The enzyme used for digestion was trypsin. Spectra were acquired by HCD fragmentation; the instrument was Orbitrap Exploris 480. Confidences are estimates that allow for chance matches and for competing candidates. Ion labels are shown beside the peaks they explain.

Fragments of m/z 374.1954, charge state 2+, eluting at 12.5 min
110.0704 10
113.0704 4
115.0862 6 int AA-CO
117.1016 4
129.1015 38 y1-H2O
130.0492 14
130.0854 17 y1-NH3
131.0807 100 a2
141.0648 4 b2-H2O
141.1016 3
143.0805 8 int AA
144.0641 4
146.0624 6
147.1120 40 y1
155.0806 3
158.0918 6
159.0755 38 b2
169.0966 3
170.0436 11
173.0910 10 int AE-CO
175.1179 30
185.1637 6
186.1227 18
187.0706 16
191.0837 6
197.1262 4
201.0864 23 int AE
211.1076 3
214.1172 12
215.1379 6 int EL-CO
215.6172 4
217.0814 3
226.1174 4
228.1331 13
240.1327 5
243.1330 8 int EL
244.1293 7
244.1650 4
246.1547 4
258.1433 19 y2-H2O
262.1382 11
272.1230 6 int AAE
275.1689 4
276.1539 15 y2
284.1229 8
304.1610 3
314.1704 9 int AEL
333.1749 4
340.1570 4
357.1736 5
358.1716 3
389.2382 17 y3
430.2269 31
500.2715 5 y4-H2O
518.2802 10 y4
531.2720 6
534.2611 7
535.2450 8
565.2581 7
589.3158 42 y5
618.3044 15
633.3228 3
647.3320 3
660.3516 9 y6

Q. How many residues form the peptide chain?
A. The peptide is 7 residues long.

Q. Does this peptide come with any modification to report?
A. Nope.

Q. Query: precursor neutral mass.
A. With 1.00728 as the proton mass, (m/z − 1.00728) × 2 = 746.376 Da.

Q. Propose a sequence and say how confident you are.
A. SAAELEK, secure

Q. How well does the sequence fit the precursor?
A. Against the calculated m/z of 374.1978, the error is -6.4 ppm.